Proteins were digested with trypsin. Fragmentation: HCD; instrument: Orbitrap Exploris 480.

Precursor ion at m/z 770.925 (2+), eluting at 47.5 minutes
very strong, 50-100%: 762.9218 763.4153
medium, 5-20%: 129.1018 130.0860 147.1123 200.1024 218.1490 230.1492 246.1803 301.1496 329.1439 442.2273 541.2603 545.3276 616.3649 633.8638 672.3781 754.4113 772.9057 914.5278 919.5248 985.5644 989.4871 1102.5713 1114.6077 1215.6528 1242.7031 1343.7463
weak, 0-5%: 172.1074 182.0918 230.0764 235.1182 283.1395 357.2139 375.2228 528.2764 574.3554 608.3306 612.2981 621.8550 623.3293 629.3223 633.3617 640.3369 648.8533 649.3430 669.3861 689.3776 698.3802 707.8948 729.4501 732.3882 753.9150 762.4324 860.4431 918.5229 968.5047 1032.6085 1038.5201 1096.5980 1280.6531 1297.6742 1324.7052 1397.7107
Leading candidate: FGAPHITKDGVTVAK (prob. 90%)
Modifications: none
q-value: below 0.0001
Neutral mass: 1539.835 Da
Order not fixed by the main ion series: F1-A3, P4-I6, T7-K8, G10-V13
Ions assigned: y1-H2O 129.1018 | y1 147.1123 | y2 218.1490 | y1-NH3 130.0860 | y7 689.3776 | y12 2+ 633.3617 | y9 918.5229 | b6 623.3293 | y6 574.3554